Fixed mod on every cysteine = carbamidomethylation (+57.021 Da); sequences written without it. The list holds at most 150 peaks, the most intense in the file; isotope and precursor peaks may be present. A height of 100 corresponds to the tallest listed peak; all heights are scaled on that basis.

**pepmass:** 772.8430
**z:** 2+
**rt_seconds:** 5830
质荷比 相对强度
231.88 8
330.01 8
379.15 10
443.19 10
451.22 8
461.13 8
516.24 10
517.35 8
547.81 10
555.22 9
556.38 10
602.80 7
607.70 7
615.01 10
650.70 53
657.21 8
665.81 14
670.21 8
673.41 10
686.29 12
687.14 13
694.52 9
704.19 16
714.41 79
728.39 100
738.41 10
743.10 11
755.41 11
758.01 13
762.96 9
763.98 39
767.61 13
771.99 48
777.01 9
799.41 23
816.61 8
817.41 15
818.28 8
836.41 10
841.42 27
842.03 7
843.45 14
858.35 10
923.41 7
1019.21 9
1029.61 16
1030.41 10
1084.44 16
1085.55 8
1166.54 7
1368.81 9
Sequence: MLSEGGELPDHFGR
Est. probability: 99%
Monoisotopic mass: 1543.7089 Da | Precursor mass error: -24.2 ppm | Intensity explained: 48% | Cleavages seen: 8 of 13 | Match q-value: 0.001 | From protein: sulfate adenylyltransferase (sat, A0A5K7Z5Z7) | Position in protein: 381-394 | Stretches of unproven order: M1-L2, G5-E7, P9-D10, G13-R14
Marked peaks: 231.88 [y2]; 379.15 [y3]; 443.19 [b4-18]; 461.13 [b4]; 516.24 [y4]; 607.70 [y11(2+)]; 650.70 [y12(2+)]; 686.29 [b7-18]; 704.19 [b7]; 728.39 [y6]; 763.98 [parent-18(2+)]; 799.41 [b8-18]; 817.41 [b8]; 818.28 [b8+i]; 841.42 [y7]; 1029.61 [b10]; 1084.44 [y10]; 1085.55 [y10+i]; 1166.54 [b11]

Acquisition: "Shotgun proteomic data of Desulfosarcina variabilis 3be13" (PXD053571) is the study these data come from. Origin (species): Desulfosarcina variabilis str. Montpellier. Sample details: strain: 3be13; material: cell pellet. Proteolysis was carried out with trypsin. For these measurements the instrument was Bruker Daltonics amaZon series. Fragment tolerance: 0.5 m/z.